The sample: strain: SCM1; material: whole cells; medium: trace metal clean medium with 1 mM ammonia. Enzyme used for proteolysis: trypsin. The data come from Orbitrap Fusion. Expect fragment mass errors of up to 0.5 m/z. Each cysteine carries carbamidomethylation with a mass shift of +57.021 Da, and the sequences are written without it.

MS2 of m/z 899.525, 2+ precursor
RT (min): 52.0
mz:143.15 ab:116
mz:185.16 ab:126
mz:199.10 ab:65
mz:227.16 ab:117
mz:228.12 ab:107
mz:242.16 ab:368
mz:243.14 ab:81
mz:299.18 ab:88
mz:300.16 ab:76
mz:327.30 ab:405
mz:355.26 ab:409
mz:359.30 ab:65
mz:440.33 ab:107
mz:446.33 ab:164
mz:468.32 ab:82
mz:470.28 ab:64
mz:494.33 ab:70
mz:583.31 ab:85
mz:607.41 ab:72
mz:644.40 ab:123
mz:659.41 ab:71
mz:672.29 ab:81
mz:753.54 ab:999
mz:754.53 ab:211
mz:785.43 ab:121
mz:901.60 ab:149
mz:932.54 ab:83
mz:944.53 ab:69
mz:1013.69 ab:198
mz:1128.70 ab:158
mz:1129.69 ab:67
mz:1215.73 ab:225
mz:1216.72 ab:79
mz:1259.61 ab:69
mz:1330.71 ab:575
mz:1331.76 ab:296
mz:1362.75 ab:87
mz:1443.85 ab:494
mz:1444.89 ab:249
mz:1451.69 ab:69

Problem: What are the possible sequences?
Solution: LAGIIDSDIFPPISVIK
Estimated confidence: 0.99
Alternative assignments: none in contention

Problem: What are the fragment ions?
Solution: 753.54 (y7), 1330.71 (y12), 1443.85 (y13), 355.26 (b4), 327.30 (a4), 242.16 (b3), 1331.76 (y12 M+1), 1444.89 (y13 M+1), 1215.73 (y11), 754.53 (y7 M+1), 1013.69 (y9), 446.33 (y4), 1128.70 (y10), 185.16 (b2), 785.43 (b8), 440.33 (a5), 583.31 (b6), 468.32 (b5), 1216.72 (y11 M+1), 1129.69 (y10 M+1), 359.30 (y3)

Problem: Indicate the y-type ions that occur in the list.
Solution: y3, y4, y7, y9, y10, y11, y12 and y13.

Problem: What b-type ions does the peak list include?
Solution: b2, b3, b4, b5, b6 and b8.

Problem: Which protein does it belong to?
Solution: Proteasome assembly chaperone family protein (Nmar_0647, A9A3B4), residues 46 to 62.

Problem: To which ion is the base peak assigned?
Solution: The peak at m/z 753.54 is the ion y7, which here means the last 7 residues (PPISVIK), charge 1+.